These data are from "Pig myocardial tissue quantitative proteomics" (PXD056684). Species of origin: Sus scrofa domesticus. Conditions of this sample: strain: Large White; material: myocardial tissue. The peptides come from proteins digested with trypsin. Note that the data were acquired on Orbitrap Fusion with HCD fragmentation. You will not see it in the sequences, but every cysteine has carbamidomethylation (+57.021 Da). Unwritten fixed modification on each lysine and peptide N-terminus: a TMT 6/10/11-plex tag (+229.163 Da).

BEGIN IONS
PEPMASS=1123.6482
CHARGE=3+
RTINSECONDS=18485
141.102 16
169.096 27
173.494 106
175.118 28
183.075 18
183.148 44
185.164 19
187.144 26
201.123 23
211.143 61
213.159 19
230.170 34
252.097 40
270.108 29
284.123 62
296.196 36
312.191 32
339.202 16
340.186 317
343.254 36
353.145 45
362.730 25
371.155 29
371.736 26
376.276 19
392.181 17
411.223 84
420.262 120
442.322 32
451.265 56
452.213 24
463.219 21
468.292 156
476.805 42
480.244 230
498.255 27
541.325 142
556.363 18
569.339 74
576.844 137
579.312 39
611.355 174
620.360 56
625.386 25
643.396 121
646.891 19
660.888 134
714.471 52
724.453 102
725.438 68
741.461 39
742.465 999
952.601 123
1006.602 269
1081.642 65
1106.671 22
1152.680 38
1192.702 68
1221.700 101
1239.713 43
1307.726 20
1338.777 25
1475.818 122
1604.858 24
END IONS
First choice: IVGGSVPLEASVLVTIEPADSVPALGVTPPVR
Assignment confidence: very high
Elemental formula: C150[13C]4H259N36[15N]O46 | Explained intensity: 67% | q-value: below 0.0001 | Neutral mass: 3367.923 Da | Order taken from the database: P7-L8, L13-I16, P18-A19, S21-V22, P23-V27, P29-V31
Explained peaks:
141.102 → int(PA-28)
169.096 → int(PA)
175.118 → y1
183.148 → int(PL-28)
185.164 → int(VL-28)
201.123 → int(VT)
211.143 → int(PL)
213.159 → int(VL)
230.170 → intact tag
284.123 → int(PAD)
339.202 → int(PALG)
340.186 → int(PLE)
343.254 → b1
371.155 → int(PADS)
411.223 → int(PLEA)
442.322 → b2
451.265 → y4-17
468.292 → y4
498.255 → int(PLEAS)
556.363 → b4
569.339 → y5
625.386 → b5-18
643.396 → b5
714.471 → a6
724.453 → b6-18
742.465 → b6
952.601 → b8
1006.602 → y10
1081.642 → b9
1152.680 → b10
1192.702 → y12
1221.700 → b11-18
1239.713 → b11
1307.726 → y13
1338.777 → b12
1475.818 → y15
1604.858 → y16